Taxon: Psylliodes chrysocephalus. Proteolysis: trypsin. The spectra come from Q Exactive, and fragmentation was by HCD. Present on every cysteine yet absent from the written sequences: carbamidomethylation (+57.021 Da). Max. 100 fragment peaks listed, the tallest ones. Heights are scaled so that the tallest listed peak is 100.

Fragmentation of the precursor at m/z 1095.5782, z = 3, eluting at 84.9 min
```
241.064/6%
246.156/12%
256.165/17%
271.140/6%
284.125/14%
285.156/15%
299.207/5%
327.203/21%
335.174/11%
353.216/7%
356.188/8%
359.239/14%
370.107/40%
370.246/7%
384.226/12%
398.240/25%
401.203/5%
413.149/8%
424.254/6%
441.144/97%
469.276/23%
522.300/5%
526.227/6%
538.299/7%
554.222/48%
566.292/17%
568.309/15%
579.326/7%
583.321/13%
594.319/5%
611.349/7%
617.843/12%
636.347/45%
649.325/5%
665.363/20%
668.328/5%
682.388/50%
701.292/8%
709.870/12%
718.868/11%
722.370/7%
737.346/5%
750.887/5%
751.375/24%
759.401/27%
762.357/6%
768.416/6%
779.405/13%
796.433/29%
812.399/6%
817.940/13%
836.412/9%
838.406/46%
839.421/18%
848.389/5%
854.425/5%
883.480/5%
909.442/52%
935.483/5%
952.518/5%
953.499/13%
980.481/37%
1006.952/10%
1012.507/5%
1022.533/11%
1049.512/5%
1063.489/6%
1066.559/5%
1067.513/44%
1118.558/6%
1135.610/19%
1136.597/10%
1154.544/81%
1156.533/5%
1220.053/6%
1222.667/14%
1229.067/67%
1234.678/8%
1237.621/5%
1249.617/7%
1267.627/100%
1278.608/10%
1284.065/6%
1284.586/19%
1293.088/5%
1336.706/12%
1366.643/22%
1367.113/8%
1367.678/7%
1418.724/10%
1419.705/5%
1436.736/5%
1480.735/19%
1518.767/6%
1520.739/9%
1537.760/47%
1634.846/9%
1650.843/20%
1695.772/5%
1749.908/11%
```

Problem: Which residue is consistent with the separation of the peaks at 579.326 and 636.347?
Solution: gap=57.021; residue=glycine (G); residue mass=57.021

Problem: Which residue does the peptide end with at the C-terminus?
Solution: Arginine [R].

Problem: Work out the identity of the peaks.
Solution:
  246.16 y2 +AR
  359.24 y3 +L
  522.30 y4 +Y
  579.33 y5 +G
  636.35 y6 +G
  751.38 y7 +D
  838.41 y8 +S
  909.44 y9 +A
  980.48 y10 +A
  1067.51 y11 +S
  1154.54 y12 +S
  1267.63 y13 +I
  1480.74 y15 +NV
  1537.76 y16 +G
  1650.84 y17 +I
  1749.91 y18 +V
  256.17 b3 +AAL
  327.20 b4 +A
  398.24 b5 +A
  469.28 b6 +A
  583.32 b7 +N
  682.39 b8 +V
  796.43 b9 +N
  1022.53 b11 +PE
  1135.61 b12 +I
  1234.68 b13 +V
  1436.74 b15 +DS
  1249.62 y13-H2O
  1520.74 y16-NH3
  1066.56 y22-H2O++
  566.29 b7-NH3
  665.36 b8-NH3
  779.41 b9-NH3
  1418.72 b15-H2O
  1419.71 b15-NH3
  1518.77 b16-NH3
  299.21 a4
  370.25 a5
  271.14 internal GNV
  285.16 internal ANV
  384.23 internal VIGN
  401.20 internal VDSV

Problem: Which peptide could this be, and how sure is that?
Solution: AALAAANVNPEIVDSVVIGNVISSAASDGGYLAR
Certainty: 99%

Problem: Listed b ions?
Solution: b3, b4, b5, b6, b7, b8, b9, b11, b12, b13 and b15.

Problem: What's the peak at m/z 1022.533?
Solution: m/z 1022.533 represents b11, namely the first 11 residues (AALAAANVNPE), charge 1+.

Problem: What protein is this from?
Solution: Mitochondrial 3-ketoacyl-coa thiolase (PSYICH_LOCUS5255, A0A9P0CQI2), residues 40 to 73.